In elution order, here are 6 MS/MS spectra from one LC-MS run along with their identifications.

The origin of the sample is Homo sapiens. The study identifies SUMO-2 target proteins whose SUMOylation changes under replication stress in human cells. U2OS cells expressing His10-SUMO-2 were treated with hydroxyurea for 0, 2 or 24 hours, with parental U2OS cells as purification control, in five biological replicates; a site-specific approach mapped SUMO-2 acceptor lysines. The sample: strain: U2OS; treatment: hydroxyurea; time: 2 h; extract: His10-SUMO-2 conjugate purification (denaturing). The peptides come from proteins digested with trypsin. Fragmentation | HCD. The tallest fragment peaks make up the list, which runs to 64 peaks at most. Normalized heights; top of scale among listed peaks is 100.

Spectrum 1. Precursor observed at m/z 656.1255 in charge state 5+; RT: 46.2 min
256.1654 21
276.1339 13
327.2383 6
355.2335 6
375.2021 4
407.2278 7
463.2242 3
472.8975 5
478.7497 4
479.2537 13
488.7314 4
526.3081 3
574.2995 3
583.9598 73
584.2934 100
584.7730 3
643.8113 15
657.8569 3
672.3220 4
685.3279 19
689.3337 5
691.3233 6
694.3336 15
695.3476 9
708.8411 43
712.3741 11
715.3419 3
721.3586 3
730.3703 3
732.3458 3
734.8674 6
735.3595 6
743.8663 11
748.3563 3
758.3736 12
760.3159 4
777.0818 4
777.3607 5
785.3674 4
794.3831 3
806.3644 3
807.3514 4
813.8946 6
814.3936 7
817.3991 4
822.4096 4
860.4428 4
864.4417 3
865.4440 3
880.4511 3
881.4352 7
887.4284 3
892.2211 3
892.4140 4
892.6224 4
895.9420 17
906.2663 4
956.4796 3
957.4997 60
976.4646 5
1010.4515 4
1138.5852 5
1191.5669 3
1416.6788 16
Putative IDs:
  RKPEGGPSFSQDTVFQVPQSSHSKEEPYK 85%
  none of these 15%
PTMs: none
Error: +2.0 ppm
Matched intensity: 35%
Ions assigned:
256.1654 21 ?
276.1339 13 ?
327.2383 6 ?
355.2335 6 ?
375.2021 4 internal VFQ
407.2278 7 y3
463.2242 3 b13^3+
472.8975 5 y12^3+
478.7497 4 b9^2+
479.2537 13 ?
488.7314 4 ?
526.3081 3 ?
574.2995 3 ?
583.9598 73 ?
584.2934 100 ?
584.7730 3 ?
643.8113 15 b12^2+
657.8569 3 ?
672.3220 4 ?
685.3279 19 b13-18^2+
689.3337 5 ?
691.3233 6 ?
694.3336 15 b13^2+
695.3476 9 ?
708.8411 43 y12^2+
712.3741 11 ?
715.3419 3 ?
721.3586 3 ?
730.3703 3 ?
732.3458 3 ?
734.8674 6 b14-18^2+
735.3595 6 b14-17^2+
743.8663 11 b14^2+
748.3563 3 ?
758.3736 12 y13^2+
760.3159 4 ?
777.0818 4 ?
777.3607 5 ?
785.3674 4 ?
794.3831 3 ?
806.3644 3 ?
807.3514 4 ?
813.8946 6 y14-17^2+
814.3936 7 y14-17^2+ isotope
817.3991 4 b15^2+
822.4096 4 y14^2+
860.4428 4 ?
864.4417 3 ?
865.4440 3 ?
880.4511 3 y7
881.4352 7 b16^2+
887.4284 3 y15-17^2+
892.2211 3 ?
892.4140 4 ?
892.6224 4 ?
895.9420 17 y15^2+
906.2663 4 ?
956.4796 3 b9
957.4997 60 ?
976.4646 5 ?
1010.4515 4 ?
1138.5852 5 ?
1191.5669 3 y10
1416.6788 16 y12
Further peaks fit a co-eluting peptide: AALVPGVTQVDNK, charge 2, m/z 656.37; its peaks: 256.1654 is b3 | 355.2335 is b4 | 860.4428 is y8 | 957.4997 is y9

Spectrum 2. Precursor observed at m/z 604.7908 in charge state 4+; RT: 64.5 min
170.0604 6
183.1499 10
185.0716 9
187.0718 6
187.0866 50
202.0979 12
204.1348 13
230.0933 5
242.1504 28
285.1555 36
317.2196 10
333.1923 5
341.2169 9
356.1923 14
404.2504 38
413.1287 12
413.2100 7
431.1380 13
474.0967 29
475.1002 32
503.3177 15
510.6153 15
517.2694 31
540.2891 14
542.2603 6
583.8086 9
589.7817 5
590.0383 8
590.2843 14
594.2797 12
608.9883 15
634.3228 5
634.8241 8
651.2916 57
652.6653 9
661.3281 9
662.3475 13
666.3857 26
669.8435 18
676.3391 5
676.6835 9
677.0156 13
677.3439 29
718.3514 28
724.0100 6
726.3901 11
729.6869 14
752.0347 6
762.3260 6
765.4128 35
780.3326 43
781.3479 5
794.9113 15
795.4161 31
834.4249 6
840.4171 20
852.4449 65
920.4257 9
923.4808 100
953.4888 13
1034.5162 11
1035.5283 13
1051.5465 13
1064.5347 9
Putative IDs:
  [+43.0058]-WC[+57.0215]AMHVHIAWQIYHHQQK 99%
PTMs: carbamylation on the N-terminus and carbamidomethylation on C2
Error: +3.1 ppm
Matched intensity: 19%
Ions assigned:
170.0604 6 ?
183.1499 10 ?
185.0716 9 ?
187.0718 6 ?
187.0866 50 ?
202.0979 12 a1
204.1348 13 ?
230.0933 5 b1
242.1504 28 ?
285.1555 36 ?
317.2196 10 ?
333.1923 5 ?
341.2169 9 ?
356.1923 14 ?
404.2504 38 ?
413.1287 12 ?
413.2100 7 ?
431.1380 13 ?
474.0967 29 ?
475.1002 32 ?
503.3177 15 ?
510.6153 15 ?
517.2694 31 ?
540.2891 14 y4
542.2603 6 ?
583.8086 9 ?
589.7817 5 ?
590.0383 8 ?
590.2843 14 ?
594.2797 12 ?
608.9883 15 y14^3+
634.3228 5 y9^2+
634.8241 8 y9^2+ isotope
651.2916 57 ?
652.6653 9 y15^3+
661.3281 9 y10-17^2+
662.3475 13 ?
666.3857 26 ?
669.8435 18 y10^2+
676.3391 5 y16^3+
676.6835 9 ?
677.0156 13 ?
677.3439 29 y5
718.3514 28 ?
724.0100 6 ?
726.3901 11 y11^2+
729.6869 14 y17^3+
752.0347 6 ?
762.3260 6 ?
765.4128 35 ?
780.3326 43 ?
781.3479 5 ?
794.9113 15 y12^2+
795.4161 31 ?
834.4249 6 ?
840.4171 20 y6
852.4449 65 ?
920.4257 9 ?
923.4808 100 ?
953.4888 13 y7
1034.5162 11 ?
1035.5283 13 ?
1051.5465 13 ?
1064.5347 9 y8-17

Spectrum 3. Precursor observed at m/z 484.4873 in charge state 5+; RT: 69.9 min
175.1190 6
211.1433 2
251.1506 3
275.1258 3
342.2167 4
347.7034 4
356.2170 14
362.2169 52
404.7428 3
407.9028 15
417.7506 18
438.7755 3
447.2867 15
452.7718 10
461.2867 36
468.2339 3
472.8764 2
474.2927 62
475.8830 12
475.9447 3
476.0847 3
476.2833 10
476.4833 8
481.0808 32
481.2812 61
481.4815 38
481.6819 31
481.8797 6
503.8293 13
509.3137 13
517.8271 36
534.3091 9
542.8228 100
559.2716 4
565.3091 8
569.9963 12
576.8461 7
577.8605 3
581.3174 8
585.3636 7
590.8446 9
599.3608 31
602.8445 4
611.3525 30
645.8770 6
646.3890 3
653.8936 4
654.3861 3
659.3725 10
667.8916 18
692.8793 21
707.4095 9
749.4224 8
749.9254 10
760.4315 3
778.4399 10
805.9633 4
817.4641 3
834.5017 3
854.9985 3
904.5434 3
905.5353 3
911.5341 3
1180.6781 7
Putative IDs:
  [+43.0058]-RRELLPLIYHHLLRAGYVR 99%
PTMs: carbamylation on the N-terminus
Error: +3.3 ppm
Matched intensity: 84%
Ions assigned:
175.1190 6 y1
211.1433 2 internal LP
251.1506 3 internal HL
275.1258 3 internal HH
342.2167 4 ?
347.7034 4 b5-17^2+
356.2170 14 b2
362.2169 52 y9^3+
404.7428 3 b6^2+
407.9028 15 y10^3+
417.7506 18 y7^2+
438.7755 3 ?
447.2867 15 ?
452.7718 10 b7-17^2+
461.2867 36 b7^2+
468.2339 3 b3-17
472.8764 2 ?
474.2927 62 y8^2+
475.8830 12 ?
475.9447 3 ?
476.0847 3 ?
476.2833 10 ?
476.4833 8 ?
481.0808 32 parent-17^5+
481.2812 61 parent-17^5+ isotope
481.4815 38 parent-17^5+ 2nd isotope
481.6819 31 parent-17^5+ 3rd isotope
481.8797 6 ?
503.8293 13 ?
509.3137 13 b8-17^2+
517.8271 36 b8^2+
534.3091 9 y9-17^2+
542.8228 100 y9^2+
559.2716 4 ?
565.3091 8 y5
569.9963 12 y14^3+
576.8461 7 ?
577.8605 3 ?
581.3174 8 b4-17
585.3636 7 ?
590.8446 9 b9-17^2+
599.3608 31 b9^2+
602.8445 4 y10-17^2+
611.3525 30 y10^2+
645.8770 6 ?
646.3890 3 ?
653.8936 4 ?
654.3861 3 ?
659.3725 10 b10-17^2+
667.8916 18 b10^2+
692.8793 21 y11^2+
707.4095 9 ?
749.4224 8 y12^2+
749.9254 10 y12^2+ isotope
760.4315 3 ?
778.4399 10 ?
805.9633 4 y13^2+
817.4641 3 y7-17
834.5017 3 y7
854.9985 3 ?
904.5434 3 b7-17
905.5353 3 ?
911.5341 3 ?
1180.6781 7 b9-17

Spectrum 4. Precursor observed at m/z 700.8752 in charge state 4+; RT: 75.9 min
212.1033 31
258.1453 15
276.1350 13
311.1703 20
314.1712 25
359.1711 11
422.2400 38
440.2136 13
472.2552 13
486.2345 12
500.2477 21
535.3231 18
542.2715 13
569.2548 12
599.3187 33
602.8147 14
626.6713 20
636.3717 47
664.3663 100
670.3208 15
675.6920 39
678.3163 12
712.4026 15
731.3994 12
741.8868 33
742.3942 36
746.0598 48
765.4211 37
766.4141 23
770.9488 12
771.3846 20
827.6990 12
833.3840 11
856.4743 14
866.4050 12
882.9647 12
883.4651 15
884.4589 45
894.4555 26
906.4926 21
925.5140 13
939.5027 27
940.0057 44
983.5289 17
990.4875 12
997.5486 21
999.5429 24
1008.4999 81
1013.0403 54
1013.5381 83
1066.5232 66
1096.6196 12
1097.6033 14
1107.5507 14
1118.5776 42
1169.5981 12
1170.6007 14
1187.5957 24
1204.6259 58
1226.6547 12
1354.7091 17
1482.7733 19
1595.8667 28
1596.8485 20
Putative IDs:
  LAEWVLTQREQQLPVNEETLFQK selected as M+1 90%
PTMs: none
Matched intensity: 42%
Ions assigned:
212.1033 31 ?
258.1453 15 y2-17
276.1350 13 ?
311.1703 20 internal PVN
314.1712 25 b3
359.1711 11 ?
422.2400 38 y3
440.2136 13 internal PVNE
472.2552 13 a4
486.2345 12 internal AEWV
500.2477 21 b4
535.3231 18 y4
542.2715 13 internal QREQ
569.2548 12 internal PVNEE
599.3187 33 b5
602.8147 14 y10^2+
626.6713 20 ?
636.3717 47 y5
664.3663 100 ?
670.3208 15 ?
675.6920 39 ?
678.3163 12 ?
712.4026 15 b6
731.3994 12 ?
741.8868 33 b12^2+
742.3942 36 b12^2+ isotope
746.0598 48 ?
765.4211 37 y6
766.4141 23 ?
770.9488 12 ?
771.3846 20 ?
827.6990 12 ?
833.3840 11 ?
856.4743 14 ?
866.4050 12 ?
882.9647 12 ?
883.4651 15 ?
884.4589 45 ?
894.4555 26 y7
906.4926 21 ?
925.5140 13 ?
939.5027 27 ?
940.0057 44 ?
983.5289 17 ?
990.4875 12 y8-18
997.5486 21 ?
999.5429 24 ?
1008.4999 81 y8
1013.0403 54 ?
1013.5381 83 ?
1066.5232 66 ?
1096.6196 12 ?
1097.6033 14 b9
1107.5507 14 ?
1118.5776 42 ?
1169.5981 12 ?
1170.6007 14 ?
1187.5957 24 y10-17
1204.6259 58 y10
1226.6547 12 b10
1354.7091 17 b11
1482.7733 19 b12
1595.8667 28 b13
1596.8485 20 ?

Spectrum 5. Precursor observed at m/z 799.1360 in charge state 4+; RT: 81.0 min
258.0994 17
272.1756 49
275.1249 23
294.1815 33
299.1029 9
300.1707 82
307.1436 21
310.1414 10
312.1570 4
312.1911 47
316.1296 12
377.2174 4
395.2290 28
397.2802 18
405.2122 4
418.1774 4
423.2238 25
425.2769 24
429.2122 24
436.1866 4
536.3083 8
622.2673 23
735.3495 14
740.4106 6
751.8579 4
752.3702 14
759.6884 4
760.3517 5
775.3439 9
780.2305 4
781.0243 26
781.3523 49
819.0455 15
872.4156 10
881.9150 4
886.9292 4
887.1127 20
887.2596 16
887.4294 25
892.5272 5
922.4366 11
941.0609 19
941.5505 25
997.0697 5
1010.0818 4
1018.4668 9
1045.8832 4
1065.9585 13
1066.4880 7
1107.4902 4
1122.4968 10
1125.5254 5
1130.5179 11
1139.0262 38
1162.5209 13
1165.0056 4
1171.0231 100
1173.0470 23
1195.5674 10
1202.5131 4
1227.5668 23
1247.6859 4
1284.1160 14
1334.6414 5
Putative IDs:
  IWEPTILPNGYM[+15.9949]FSRIEEEHLWEC[+57.0215]K 99%
PTMs: oxidation on M12 and carbamidomethylation on C24
Error: +3.1 ppm
Matched intensity: 61%
Ions assigned:
258.0994 17 ?
272.1756 49 a2
275.1249 23 ?
294.1815 33 internal PTI-18
299.1029 9 ?
300.1707 82 b2
307.1436 21 y2
310.1414 10 ?
312.1570 4 ?
312.1911 47 internal PTI
316.1296 12 internal WE
377.2174 4 ?
395.2290 28 ?
397.2802 18 ?
405.2122 4 ?
418.1774 4 y3-18
423.2238 25 ?
425.2769 24 internal PTIL
429.2122 24 b3
436.1866 4 y3
536.3083 8 ?
622.2673 23 y4
735.3495 14 y5
740.4106 6 ?
751.8579 4 ?
752.3702 14 ?
759.6884 4 ?
760.3517 5 ?
775.3439 9 ?
780.2305 4 ?
781.0243 26 y18^3+
781.3523 49 y18^3+ isotope
819.0455 15 ?
872.4156 10 y6
881.9150 4 y13^2+
886.9292 4 ?
887.1127 20 ?
887.2596 16 ?
887.4294 25 ?
892.5272 5 ?
922.4366 11 y22^3+
941.0609 19 ?
941.5505 25 ?
997.0697 5 ?
1010.0818 4 ?
1018.4668 9 ?
1045.8832 4 ?
1065.9585 13 ?
1066.4880 7 ?
1107.4902 4 ?
1122.4968 10 y17^2+
1125.5254 5 ?
1130.5179 11 ?
1139.0262 38 y18-64^2+
1162.5209 13 y18-17^2+
1165.0056 4 ?
1171.0231 100 y18^2+
1173.0470 23 ?
1195.5674 10 y19-64^2+
1202.5131 4 ?
1227.5668 23 y19^2+
1247.6859 4 ?
1284.1160 14 y20^2+
1334.6414 5 y21^2+

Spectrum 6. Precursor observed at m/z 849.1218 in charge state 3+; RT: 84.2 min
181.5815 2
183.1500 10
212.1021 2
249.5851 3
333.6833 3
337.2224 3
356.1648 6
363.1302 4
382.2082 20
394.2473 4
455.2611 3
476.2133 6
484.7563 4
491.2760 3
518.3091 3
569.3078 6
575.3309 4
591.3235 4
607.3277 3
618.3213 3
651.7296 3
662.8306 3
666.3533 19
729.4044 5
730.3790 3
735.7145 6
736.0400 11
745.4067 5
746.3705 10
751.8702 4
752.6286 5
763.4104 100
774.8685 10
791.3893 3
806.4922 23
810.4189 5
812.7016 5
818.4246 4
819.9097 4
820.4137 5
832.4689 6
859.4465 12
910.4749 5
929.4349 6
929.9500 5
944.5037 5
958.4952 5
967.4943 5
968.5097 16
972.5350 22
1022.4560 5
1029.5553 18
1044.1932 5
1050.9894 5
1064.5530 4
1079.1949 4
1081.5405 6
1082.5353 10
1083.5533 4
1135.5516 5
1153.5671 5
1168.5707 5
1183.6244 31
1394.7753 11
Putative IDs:
  [-17.0265]-QMLVPHGLLGPGPIANGFPPGGPGGPK 99%
PTMs: cyclisation to pyroglutamate on the N-terminus
Error: +4.9 ppm
Matched intensity: 53%
Ions assigned:
181.5815 2 ?
183.1500 10 ?
212.1021 2 internal GPG
249.5851 3 ?
333.6833 3 y8^2+
337.2224 3 ?
356.1648 6 b3
363.1302 4 ?
382.2082 20 y9^2+
394.2473 4 ?
455.2611 3 y5
476.2133 6 ?
484.7563 4 ?
491.2760 3 ?
518.3091 3 internal PHGLL
569.3078 6 y7
575.3309 4 internal PHGLLG
591.3235 4 ?
607.3277 3 ?
618.3213 3 ?
651.7296 3 ?
662.8306 3 ?
666.3533 19 y8
729.4044 5 ?
730.3790 3 ?
735.7145 6 ?
736.0400 11 ?
745.4067 5 ?
746.3705 10 b7
751.8702 4 ?
752.6286 5 ?
763.4104 100 y9
774.8685 10 ?
791.3893 3 ?
806.4922 23 ?
810.4189 5 ?
812.7016 5 ?
818.4246 4 b17^2+
819.9097 4 ?
820.4137 5 ?
832.4689 6 ?
859.4465 12 b8
910.4749 5 y10
929.4349 6 ?
929.9500 5 ?
944.5037 5 ?
958.4952 5 ?
967.4943 5 y11
968.5097 16 ?
972.5350 22 b9
1022.4560 5 ?
1029.5553 18 b10
1044.1932 5 ?
1050.9894 5 ?
1064.5530 4 ?
1079.1949 4 ?
1081.5405 6 y12
1082.5353 10 ?
1083.5533 4 ?
1135.5516 5 y13-17
1153.5671 5 ?
1168.5707 5 ?
1183.6244 31 b12
1394.7753 11 ?